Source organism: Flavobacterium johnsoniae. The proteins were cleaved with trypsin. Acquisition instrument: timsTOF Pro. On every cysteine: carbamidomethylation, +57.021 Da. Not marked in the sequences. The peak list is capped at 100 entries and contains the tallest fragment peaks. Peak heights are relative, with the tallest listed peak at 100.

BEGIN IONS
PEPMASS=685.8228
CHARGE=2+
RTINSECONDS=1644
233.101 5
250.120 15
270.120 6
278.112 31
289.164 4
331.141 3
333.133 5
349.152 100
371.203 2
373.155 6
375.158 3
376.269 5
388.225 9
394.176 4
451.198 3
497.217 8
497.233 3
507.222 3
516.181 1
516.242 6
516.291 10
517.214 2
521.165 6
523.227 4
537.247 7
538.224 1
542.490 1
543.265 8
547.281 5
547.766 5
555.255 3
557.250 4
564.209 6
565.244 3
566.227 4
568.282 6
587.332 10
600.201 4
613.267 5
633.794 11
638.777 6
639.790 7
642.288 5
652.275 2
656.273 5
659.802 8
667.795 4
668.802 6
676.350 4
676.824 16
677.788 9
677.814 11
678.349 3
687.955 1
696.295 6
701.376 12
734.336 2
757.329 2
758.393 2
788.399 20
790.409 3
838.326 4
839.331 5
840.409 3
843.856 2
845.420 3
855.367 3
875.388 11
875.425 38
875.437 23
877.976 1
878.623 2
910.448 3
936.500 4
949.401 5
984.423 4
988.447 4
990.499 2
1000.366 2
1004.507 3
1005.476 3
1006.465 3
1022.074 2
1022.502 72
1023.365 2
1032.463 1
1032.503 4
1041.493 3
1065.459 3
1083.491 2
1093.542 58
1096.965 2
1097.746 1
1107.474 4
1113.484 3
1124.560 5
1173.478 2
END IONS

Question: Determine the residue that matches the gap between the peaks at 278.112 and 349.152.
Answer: A difference of 71.040 is observed; it matches alanine (A), residue mass 71.037.

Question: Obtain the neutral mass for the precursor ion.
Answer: 1369.631 Da. Working: subtract the proton mass 1.00728 from the m/z, then multiply by 2.

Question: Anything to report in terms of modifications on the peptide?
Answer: Modifications to report: none.

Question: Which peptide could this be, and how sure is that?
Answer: NYAFSSNAQVNR
P(correct): 0.99

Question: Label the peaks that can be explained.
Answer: [(250.120, "a(2)"), (278.112, "b(2)"), (289.164, "y(2)"), (331.141, "b(3)-H2O"), (349.152, "b(3)"), (371.203, "y(3)-NH3"), (388.225, "y(3)"), (516.291, "y(4)"), (547.281, "y(10)^2+"), (565.244, "b(5)-H2O"), (566.227, "b(5)-NH3"), (587.332, "y(5)"), (652.275, "b(6)-H2O"), (676.824, "precursor-H2O^2+"), (701.376, "y(6)"), (788.399, "y(7)"), (838.326, "b(8)-NH3"), (855.367, "b(8)"), (875.437, "y(8)"), (1004.507, "y(9)-H2O"), (1005.476, "y(9)-NH3"), (1022.502, "y(9)"), (1065.459, "b(10)-NH3"), (1093.542, "y(10)")]

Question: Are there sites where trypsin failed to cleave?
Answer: None present.

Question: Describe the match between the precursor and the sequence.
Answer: The error is -4.7 ppm relative to the theoretical m/z of 685.8260.

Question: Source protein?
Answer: Uncharacterized protein (BKM63_07670, A0A1J7BVU3), residues 631 to 642.